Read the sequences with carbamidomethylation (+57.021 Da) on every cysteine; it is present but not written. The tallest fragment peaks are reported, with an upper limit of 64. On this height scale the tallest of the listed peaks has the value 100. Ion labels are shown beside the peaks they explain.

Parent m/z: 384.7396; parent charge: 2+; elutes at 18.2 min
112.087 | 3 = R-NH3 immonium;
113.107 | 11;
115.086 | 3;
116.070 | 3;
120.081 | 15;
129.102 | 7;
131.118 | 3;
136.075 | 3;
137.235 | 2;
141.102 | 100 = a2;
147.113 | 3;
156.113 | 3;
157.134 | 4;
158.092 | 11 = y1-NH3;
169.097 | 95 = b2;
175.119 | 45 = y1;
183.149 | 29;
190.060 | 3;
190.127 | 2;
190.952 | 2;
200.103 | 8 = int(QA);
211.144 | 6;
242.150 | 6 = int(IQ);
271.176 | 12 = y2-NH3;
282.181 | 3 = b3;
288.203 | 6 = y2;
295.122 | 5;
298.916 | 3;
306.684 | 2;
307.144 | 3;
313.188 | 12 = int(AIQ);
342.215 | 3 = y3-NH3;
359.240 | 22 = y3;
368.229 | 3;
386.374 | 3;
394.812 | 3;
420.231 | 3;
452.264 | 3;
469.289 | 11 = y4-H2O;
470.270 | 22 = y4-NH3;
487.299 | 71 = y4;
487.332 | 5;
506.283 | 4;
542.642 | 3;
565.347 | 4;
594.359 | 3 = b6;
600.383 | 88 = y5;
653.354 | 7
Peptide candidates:
#1 [Delta:H(2)C(2)]-AAIQALR, good
Modifications: an acetaldehyde adduct on the N-terminus | Calculated mass: 767.4654 Da | Error: -0.9 ppm | Matched intensity: 78% | Neutral mass: 767.465 Da | Stretches of unproven order: A1-A2

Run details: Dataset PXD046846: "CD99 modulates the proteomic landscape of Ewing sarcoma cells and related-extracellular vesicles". organism=Homo sapiens. Conditions of this sample: strain: TC-71; material: extracellular vesicles from cell culture medium; health: Ewing sarcoma; medium: IMDM with 10% vesicle-depleted fetal bovine serum; time: 24 h conditioning; extract: RIPA lysate, tryptic digest. The sample was digested using trypsin. Mass spectrometer used: Q Exactive.